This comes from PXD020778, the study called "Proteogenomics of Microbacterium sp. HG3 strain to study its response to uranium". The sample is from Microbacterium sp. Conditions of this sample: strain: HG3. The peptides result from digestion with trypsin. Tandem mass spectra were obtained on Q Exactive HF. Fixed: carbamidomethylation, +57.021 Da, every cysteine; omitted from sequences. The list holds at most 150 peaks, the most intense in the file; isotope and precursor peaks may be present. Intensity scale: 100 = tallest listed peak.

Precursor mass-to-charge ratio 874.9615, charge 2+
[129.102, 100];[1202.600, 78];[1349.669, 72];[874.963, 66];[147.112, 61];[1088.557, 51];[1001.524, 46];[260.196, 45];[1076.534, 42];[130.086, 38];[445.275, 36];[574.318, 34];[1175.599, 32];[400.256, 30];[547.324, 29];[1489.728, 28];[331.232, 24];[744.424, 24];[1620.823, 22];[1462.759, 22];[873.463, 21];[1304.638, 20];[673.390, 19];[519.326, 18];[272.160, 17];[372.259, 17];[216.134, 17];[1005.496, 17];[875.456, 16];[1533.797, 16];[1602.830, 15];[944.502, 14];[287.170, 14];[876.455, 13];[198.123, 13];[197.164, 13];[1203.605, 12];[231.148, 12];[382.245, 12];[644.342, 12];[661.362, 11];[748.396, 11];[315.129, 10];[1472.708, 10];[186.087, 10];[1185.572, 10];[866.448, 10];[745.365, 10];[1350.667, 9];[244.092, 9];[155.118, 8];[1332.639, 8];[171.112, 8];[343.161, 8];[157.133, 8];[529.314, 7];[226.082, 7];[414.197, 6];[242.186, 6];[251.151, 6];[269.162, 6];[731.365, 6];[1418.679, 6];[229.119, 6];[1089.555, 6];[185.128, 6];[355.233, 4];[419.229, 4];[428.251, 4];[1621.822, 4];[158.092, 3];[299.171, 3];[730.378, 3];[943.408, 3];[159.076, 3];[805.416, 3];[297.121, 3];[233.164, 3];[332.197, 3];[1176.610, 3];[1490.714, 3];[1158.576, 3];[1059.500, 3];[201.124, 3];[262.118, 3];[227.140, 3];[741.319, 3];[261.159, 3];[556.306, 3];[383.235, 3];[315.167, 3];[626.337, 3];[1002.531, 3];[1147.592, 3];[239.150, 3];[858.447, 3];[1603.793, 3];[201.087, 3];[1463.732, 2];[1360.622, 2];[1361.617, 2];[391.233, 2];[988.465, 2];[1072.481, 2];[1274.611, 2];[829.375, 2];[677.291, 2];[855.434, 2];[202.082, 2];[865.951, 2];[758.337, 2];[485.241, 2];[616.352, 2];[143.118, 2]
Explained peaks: 147.112 is y1 +K | 260.196 is y2 +I | 331.232 is y3 +A | 445.275 is y4 +N | 574.318 is y5 +E | 673.390 is y6 +V | 744.424 is y7 +A | 944.502 is y9 +AE | 1001.524 is y10 +G | 1088.557 is y11 +S | 1202.600 is y12 +N | 1349.669 is y13 +F | 1462.759 is y14 +L | 1533.797 is y15 +A | 1620.823 is y16 +S | 216.134 is b2 +KS | 287.170 is b3 +A | 400.256 is b4 +L | 547.324 is b5 +F | 661.362 is b6 +N | 748.396 is b7 +S | 805.416 is b8 +G | 1005.496 is b10 +AE | 1076.534 is b11 +A | 1175.599 is b12 +V | 1304.638 is b13 +E | 1418.679 is b14 +N | 1489.728 is b15 +A | 745.365 is b15^2+ | 129.102 is y1-H2O | 130.086 is y1-NH3 | 242.186 is y2-H2O | 428.251 is y4-NH3 | 556.306 is y5-H2O | 1185.572 is y12-NH3 | 1332.639 is y13-NH3 | 1603.793 is y16-NH3 | 198.123 is b2-H2O | 269.162 is b3-H2O | 382.245 is b4-H2O | 529.314 is b5-H2O | 644.342 is b6-NH3 | 730.378 is b7-H2O | 731.365 is b7-NH3 | 858.447 is b9-H2O | 988.465 is b10-NH3 | 1059.500 is b11-NH3 | 1158.576 is b12-NH3 | 1472.708 is b15-NH3 | 372.259 is a4 | 519.326 is a5 | 865.951 is precursor-H2O^2+ | 866.448 is precursor-NH3^2+ | 874.963 is precursor^2+ | 143.118 is internal-AV-CO | 157.133 is internal-AL-CO | 158.092 is internal-NA-CO | 159.076 is internal-SA | 171.112 is internal-AV | 185.128 is internal-AL | 186.087 is internal-NA | 201.087 is internal-AE | 201.124 is internal-VE-CO | 202.082 is internal-NS | 226.082 is internal-EN-H2O | 229.119 is internal-VE | 233.164 is internal-LF-CO | 244.092 is internal-EN | 261.159 is internal-LF | 262.118 is internal-FN | 272.160 is internal-SAL | 297.121 is internal-ENA-H2O | 299.171 is internal-NAI | 315.129 is internal-ENA | 332.197 is internal-ALF | 343.161 is internal-VEN | 414.197 is internal-AVEN | 419.229 is internal-SALF | 1002.531 is y10 isotope | 1089.555 is y11 isotope | 1176.610 is b12 isotope | 1203.605 is y12 isotope | 1350.667 is y13 isotope | 1621.822 is y16 isotope
Shortlist:
* KSALFNSGAEAVENAIK [near certain]
Molecular formula: C76H125N21O26 | Calculated mass: 1747.9105 Da | Intensity explained: 89% | Backbone bonds with an ion: 15 of 16 | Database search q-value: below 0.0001 | Protein: 4-aminobutyrate aminotransferase (gabT, A0A4Y4B4Y3) | Location: 133-149 | Order not fixed by the main ion series: A9-E10